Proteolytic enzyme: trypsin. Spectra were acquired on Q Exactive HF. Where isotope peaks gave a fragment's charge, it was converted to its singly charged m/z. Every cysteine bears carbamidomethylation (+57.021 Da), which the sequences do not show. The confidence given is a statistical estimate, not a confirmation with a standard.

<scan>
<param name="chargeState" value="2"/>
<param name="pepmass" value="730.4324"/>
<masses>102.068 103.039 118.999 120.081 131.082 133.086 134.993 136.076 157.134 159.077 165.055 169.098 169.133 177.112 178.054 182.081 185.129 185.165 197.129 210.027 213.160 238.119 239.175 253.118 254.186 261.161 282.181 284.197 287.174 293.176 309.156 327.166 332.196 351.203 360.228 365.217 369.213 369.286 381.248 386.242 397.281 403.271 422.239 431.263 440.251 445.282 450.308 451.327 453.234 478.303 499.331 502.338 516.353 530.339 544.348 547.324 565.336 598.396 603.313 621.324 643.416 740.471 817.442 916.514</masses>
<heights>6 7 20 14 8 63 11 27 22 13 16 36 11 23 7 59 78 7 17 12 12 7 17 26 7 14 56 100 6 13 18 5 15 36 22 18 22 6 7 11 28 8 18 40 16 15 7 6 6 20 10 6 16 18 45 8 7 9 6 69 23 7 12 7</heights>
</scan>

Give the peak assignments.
{"120.081": "F immonium", "131.082": "int(SA-CO)", "136.076": "Y immonium", "157.134": "a2", "159.077": "int(SA)", "169.098": "int(PA)", "169.133": "int(VP-CO)", "182.081": "y1", "185.129": "b2", "185.165": "int(LV-CO)", "197.129": "int(VP)", "213.160": "int(LV)", "253.118": "y2", "261.161": "int(LF)", "282.181": "int(PAL)", "284.197": "b3", "360.228": "int(VLF)", "365.217": "int(PVPA)", "369.213": "int(PALS)", "369.286": "a4", "381.248": "int(VPAL)", "397.281": "b4", "440.251": "int(PALSA)", "453.234": "y4", "478.303": "int(PVPAL)", "516.353": "a5", "544.348": "b5", "565.336": "int(PVPALS)", "603.313": "y6-H2O", "621.324": "y6", "643.416": "b6", "740.471": "b7", "817.442": "y8", "916.514": "y9"}

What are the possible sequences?
ALVLFVPVPALSAY [99%]

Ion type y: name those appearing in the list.
y1, y2, y4, y6, y8 and y9.

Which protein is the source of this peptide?
Small ribosomal subunit protein eS7B (RPS7B, P48164, Saccharomyces cerevisiae), residues 57 to 70.

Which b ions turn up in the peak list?
b2, b3, b4, b5, b6 and b7.

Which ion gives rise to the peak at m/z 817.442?
m/z 817.442, ion y8, the last 8 residues (PVPALSAY), charge 1+.